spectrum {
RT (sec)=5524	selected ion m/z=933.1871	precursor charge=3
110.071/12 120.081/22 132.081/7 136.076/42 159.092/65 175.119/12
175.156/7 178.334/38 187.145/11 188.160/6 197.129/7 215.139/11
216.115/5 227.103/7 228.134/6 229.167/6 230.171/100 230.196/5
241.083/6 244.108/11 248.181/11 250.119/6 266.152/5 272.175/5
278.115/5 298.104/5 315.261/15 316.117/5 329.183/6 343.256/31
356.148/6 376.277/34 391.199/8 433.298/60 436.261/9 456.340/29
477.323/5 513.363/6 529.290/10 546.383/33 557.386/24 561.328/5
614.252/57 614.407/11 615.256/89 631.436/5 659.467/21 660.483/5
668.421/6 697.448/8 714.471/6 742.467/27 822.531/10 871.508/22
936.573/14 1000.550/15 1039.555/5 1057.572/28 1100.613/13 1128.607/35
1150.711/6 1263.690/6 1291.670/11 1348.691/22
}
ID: [TMT6plex]-IITGQEEGAYGWITINYLLGK[TMT6plex]
Conf.: 0.99
Formula: C125[13C]8H207N27[15N]2O36 | Bonds covered: 18 of 20 | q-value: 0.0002 | Protein: Ectonucleoside triphosphate diphosphohydrolase 1 (ENTPD1, P49961) | Position in protein: 168-188 | Organism: Homo sapiens | Observed mass: 2796.539 Da | Order taken from the database: W12-I13, T14-I15
Labelled peaks:
  230.171 tag ion
  159.092 imm W
  433.298 y2
  136.076 imm Y
  1128.607 b9
  376.277 y1
  546.383 y3
  343.256 b1
  456.340 b2
  1057.572 b8
  742.467 b5
  557.386 b3
  1348.691 b11
  871.508 b6
  659.467 y4
  315.261 a1
  1000.550 b7
  936.573 y6
  1100.613 a9
  244.108 internal-GW
  215.139 internal-IT
  187.145 internal-IT-28
  1291.670 b10
  614.407 b4
  822.531 y5
  391.199 internal-INY
  197.129 internal-IT-18
  250.119 internal-NY-28
  1150.711 y8
  329.183 internal-TIN
  714.471 a5
  228.134 internal-IN
  298.104 internal-EEG-18
  216.115 internal-GW-28
  278.115 internal-NY
  316.117 internal-EEG
  1039.555 b8-18

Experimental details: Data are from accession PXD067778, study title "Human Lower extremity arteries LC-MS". Organism(s): Homo sapiens. Conditions of this sample: material: lower extremity artery. The proteins underwent trypsin digestion. Precursors were fragmented using HCD; instrument: TripleTOF 5600.